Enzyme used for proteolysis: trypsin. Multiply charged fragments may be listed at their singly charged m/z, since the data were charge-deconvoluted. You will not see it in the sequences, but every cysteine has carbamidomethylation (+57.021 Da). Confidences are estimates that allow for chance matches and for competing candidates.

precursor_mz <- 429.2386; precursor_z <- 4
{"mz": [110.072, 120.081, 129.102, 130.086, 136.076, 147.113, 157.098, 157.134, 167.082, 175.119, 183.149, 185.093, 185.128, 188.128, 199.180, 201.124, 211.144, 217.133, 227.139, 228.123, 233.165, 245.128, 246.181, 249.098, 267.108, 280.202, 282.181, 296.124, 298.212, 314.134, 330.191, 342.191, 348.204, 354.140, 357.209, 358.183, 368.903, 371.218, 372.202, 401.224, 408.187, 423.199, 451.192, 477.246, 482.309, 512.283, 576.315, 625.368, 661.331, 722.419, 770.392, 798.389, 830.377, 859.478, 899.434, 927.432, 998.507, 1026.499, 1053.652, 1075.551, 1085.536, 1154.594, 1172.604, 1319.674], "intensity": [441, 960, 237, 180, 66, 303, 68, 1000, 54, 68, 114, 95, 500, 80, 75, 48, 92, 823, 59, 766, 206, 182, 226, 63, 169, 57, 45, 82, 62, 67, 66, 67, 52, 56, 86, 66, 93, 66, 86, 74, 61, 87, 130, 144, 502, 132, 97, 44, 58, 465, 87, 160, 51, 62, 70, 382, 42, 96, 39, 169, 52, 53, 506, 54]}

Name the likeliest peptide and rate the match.
AILPFPSEHPLHEVK
Probability: 0.99

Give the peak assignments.
157.134 -> a2 | 120.081 -> imm. F | 217.133 -> int(PF-CO) | 1172.604 -> y10 | 185.128 -> b2 | 722.419 -> y6 | 110.072 -> imm. H | 147.113 -> y1 | 129.102 -> y1-H2O | 246.181 -> y2 | 245.128 -> int(PF) | 130.086 -> y1-NH3 | 1075.551 -> y9 | 267.108 -> int(EH) | 477.246 -> int(EHPL) | 512.283 -> y4 | 451.192 -> int(PSEH) | 183.149 -> int(LP-CO) | 576.315 -> int(PLHEV) | 185.093 -> int(PS) | 211.144 -> int(LP) | 357.209 -> y3-H2O | 296.124 -> int(PSE-H2O) | 157.098 -> int(PS-CO) | 314.134 -> int(PSE) | 249.098 -> int(EH-H2O) | 298.212 -> b3 | 859.478 -> y7 | 661.331 -> int(PSEHPL) | 280.202 -> b3-H2O | 354.140 -> int(SEH) | 1319.674 -> y11 | 167.082 -> int(PS-H2O) | 1154.594 -> y10-H2O | 348.204 -> int(HPL) | 625.368 -> y5